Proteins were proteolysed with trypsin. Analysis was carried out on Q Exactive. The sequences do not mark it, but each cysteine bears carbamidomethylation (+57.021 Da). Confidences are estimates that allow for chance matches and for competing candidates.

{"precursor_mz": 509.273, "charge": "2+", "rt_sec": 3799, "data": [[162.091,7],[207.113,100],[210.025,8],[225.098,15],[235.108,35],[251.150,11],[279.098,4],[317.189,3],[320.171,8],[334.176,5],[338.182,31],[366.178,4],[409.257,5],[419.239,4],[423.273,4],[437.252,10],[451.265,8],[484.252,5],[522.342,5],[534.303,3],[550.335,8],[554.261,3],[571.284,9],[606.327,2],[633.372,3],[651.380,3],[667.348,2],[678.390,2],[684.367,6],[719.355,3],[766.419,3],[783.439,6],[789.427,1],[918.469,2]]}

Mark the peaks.
484.252 [y4], 571.284 [y5 +S], 684.367 [y6 +I], 783.439 [y7 +V], 235.108 [b2 +SF], 334.176 [b3 +V], 554.261 [y5-NH3], 766.419 [b7-H2O], 207.113 [a2], 225.098 [internal SH], 251.150 [internal HL], 320.171 [internal ISH-H2O], 338.182 [internal ISH], 437.252 [internal VISH], 451.265 [internal ISHL]

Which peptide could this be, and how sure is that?
1. SFVISHLTN, very high, 99%

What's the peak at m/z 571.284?
For m/z 571.284, the assignment is y5: the last 5 residues (SHLTN), charge 1+.